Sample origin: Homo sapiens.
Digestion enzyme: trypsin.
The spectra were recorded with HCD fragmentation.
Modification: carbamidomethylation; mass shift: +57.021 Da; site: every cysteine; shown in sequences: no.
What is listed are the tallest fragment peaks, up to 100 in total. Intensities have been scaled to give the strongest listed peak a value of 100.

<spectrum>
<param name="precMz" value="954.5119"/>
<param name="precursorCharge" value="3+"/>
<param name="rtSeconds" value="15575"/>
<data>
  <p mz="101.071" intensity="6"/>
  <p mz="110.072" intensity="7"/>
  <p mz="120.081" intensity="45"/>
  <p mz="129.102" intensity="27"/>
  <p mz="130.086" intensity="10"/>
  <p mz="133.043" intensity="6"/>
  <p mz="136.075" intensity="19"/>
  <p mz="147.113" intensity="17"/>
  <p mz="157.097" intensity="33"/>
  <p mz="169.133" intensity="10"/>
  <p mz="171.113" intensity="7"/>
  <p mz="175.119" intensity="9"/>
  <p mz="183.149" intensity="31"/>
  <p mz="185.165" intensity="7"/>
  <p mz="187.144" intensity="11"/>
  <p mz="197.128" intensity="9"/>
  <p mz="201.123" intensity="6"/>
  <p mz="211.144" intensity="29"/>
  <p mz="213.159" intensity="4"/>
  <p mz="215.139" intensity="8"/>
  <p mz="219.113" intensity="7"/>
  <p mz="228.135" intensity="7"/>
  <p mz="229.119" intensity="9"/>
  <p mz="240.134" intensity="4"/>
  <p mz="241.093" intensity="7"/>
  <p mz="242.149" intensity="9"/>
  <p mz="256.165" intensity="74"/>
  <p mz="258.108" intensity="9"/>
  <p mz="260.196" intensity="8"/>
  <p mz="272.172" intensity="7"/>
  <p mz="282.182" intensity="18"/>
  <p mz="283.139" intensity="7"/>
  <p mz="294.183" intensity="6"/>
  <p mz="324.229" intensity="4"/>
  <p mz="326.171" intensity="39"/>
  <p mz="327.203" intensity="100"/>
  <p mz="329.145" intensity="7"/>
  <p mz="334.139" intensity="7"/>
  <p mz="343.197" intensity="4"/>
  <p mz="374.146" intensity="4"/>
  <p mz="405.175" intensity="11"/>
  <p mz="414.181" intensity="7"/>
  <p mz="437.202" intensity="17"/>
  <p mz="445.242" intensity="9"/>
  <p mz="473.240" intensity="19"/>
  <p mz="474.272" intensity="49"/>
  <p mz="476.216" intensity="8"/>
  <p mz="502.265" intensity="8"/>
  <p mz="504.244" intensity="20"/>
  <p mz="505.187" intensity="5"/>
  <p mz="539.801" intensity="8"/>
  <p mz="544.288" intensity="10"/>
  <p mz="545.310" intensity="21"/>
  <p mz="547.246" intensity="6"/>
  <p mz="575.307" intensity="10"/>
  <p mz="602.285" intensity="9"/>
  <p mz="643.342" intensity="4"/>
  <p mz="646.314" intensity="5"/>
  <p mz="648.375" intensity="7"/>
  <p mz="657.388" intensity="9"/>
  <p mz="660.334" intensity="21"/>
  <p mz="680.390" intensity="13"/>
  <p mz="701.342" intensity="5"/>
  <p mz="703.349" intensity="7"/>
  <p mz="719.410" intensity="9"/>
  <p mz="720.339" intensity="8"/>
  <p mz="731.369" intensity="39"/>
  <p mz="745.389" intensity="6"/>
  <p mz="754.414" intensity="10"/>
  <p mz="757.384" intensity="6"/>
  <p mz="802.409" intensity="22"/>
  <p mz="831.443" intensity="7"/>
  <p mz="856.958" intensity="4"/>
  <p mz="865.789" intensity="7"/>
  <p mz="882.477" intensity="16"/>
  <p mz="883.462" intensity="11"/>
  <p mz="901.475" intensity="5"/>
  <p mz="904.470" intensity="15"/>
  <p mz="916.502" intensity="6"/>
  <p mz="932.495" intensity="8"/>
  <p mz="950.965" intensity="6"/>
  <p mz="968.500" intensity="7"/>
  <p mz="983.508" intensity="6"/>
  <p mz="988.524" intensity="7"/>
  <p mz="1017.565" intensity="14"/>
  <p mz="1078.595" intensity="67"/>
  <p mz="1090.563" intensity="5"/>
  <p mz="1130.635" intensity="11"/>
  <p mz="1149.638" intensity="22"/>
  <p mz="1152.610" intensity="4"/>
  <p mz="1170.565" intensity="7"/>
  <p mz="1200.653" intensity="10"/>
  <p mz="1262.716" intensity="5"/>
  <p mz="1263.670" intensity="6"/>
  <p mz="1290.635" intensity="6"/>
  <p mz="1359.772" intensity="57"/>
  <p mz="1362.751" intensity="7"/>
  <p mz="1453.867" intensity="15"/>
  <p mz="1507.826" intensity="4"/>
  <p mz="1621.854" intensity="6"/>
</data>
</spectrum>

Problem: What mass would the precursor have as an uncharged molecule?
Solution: The value is 2860.514 Da, the product of (m/z − 1.00728) and 3.

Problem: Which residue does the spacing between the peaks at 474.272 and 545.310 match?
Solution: The residue matching the gap of 71.038 is alanine (A), residue mass 71.037.

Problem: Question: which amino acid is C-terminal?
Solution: Lysine, symbol K.

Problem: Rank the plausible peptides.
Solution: (+43.01)-IVAFADAAVEPIDFPIAPVYAASMVLK
Confidence: 0.99
Other possibilities: none

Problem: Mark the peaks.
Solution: 147.11 y1; 260.20 y2; 648.38 y6; 719.41 y7; 882.48 y8; 1078.60 y10; 539.80 y10^2; 1149.64 y11; 1262.72 y12; 1359.77 y13; 680.39 y13^2; 1621.85 y15; 916.50 y17^2; 157.10 b1; 256.17 b2; 327.20 b3; 474.27 b4; 545.31 b5; 660.33 b6; 731.37 b7; 802.41 b8; 901.48 b9; 130.09 y1-17; 883.46 b9-18; 129.10 a1; 169.13 internal PV-28; 171.11 internal VA; 183.15 internal PI-28; 185.17 internal VL-28; 197.13 internal PV; 201.12 internal VE-28; 211.14 internal PI; 213.16 internal VL; 219.11 internal AF; 229.12 internal VE; 242.15 internal AAV; 258.11 internal ADA; 282.18 internal PIA; 326.17 internal VEP; 329.15 internal ADAA; 334.14 internal FAD; 405.18 internal AFAD; 473.24 internal PIDF; 502.27 internal PVYAA; 120.08 immonium F; 136.08 immonium Y

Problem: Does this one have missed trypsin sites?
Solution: None present.

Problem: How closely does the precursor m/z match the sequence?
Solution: Using the theoretical m/z of 954.5101, one obtains an error of +1.9 ppm.